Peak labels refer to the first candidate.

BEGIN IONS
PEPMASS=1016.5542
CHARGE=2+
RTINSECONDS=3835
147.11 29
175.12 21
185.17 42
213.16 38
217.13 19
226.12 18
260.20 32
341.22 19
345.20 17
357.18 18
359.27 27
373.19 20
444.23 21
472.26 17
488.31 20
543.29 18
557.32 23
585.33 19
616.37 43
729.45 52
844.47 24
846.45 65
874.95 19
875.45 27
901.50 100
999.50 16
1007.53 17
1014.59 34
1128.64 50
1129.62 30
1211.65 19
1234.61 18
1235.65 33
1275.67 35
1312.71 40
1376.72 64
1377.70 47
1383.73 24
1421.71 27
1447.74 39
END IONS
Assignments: 147.11 y1 +K, 260.20 y2 +I, 359.27 y3 +V, 488.31 y4 +E, 616.37 y6 +GA, 729.45 y7 +L, 844.47 y8 +D, 901.50 y9 +G, 1014.59 y10 +L, 1128.64 y11 +N, 1275.67 y12 +M(+15.99), 1376.72 y13 +T, 1447.74 y14 +A, 846.45 y16++ +PF, 874.95 y17++ +G, 213.16 b2 +VL, 341.22 b4 +AG, 585.33 b6 +PF, 1312.71 y13-CH4SO, 185.17 a2, 1007.53 parent-H2O++, 226.12 AGP internal, 357.18 DLGA internal, 373.19 AGPF internal, 875.45 y17++ isotope
Sequence: VLAGPFATM(+15.99)NLGDLGAEVIK
Estimated confidence: 0.99
Chemical formula: C91H150N22O28S
Theoretical neutral mass: 2031.0711 Da
Error: +11.2 ppm
Backbone bonds with an ion: 16 of 19
Source protein: Succinyl-CoA:glutarate CoA-transferase (SUGCT, Q9HAC7)
Residues: 52-71
Species: Homo sapiens

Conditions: Species: Homo sapiens. Protein digestion was performed with trypsin. Acquisition: HCD on Q Exactive HF.